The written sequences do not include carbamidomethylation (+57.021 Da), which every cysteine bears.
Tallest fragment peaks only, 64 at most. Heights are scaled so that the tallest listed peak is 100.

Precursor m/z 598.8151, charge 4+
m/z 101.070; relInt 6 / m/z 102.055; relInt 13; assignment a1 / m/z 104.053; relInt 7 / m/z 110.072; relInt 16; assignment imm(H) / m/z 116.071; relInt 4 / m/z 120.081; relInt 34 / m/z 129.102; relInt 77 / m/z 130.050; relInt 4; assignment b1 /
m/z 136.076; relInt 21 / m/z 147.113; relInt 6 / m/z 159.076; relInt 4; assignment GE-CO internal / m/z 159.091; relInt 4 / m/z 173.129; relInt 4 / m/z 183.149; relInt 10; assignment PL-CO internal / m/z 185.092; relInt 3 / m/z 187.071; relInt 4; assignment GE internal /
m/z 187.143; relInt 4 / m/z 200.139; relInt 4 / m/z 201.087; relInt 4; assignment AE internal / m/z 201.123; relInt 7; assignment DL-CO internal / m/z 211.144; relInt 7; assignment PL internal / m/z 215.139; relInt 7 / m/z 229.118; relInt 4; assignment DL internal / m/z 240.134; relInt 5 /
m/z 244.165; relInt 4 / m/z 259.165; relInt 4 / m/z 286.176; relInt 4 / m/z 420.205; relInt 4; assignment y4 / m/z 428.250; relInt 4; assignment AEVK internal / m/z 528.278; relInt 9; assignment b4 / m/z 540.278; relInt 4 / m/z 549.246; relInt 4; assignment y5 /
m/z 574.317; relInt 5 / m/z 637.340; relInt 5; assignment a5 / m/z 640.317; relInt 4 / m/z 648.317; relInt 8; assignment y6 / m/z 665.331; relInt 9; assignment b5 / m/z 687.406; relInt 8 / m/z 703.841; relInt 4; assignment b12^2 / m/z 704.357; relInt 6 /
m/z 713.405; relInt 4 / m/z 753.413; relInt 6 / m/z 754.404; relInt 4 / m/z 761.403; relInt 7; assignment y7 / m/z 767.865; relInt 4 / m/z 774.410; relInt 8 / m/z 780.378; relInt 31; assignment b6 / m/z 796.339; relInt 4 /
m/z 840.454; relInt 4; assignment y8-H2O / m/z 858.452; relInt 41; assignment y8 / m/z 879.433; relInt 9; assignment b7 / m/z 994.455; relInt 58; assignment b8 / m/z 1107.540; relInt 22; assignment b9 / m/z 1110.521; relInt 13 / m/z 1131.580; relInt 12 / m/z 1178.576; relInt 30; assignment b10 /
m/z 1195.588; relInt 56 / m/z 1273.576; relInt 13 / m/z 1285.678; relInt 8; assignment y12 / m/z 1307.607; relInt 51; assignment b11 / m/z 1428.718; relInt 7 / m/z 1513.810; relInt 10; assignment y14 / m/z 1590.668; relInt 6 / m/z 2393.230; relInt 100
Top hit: [+42.0106]-SRELHDVDLAEVKPLVEKGES
Assignment confidence: high, 99%
Modified residues: acetylation on the N-terminus; Calculated mass: 2391.2282 Da; Bonds covered: 15 of 20; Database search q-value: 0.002; Protein match: Protein NDRG1 (Ndrg1, Q62433); Residues: 2-22; Species: Mus musculus; Observed mass: 2391.231 Da; Order taken from the database: R2-L4, K18-S21

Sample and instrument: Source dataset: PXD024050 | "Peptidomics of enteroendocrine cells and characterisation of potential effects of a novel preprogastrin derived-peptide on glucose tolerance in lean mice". Biological source: Mus musculus. Peptidomics of mouse enteroendocrine cells (FACS-purified NeuroD1/YFP-positive cells), gastrointestinal tissue and primary intestinal culture supernatants to identify novel gut-derived peptides. Designs include regional comparison along the gut, basal versus forskolin/IBMX/glucose-stimulated secretion, and lean versus high fat diet-fed mice. Selected candidate peptides were then tested in vivo for effects on glucose tolerance. Protease treatment was omitted before the peptides were measured. The data come from Q Exactive.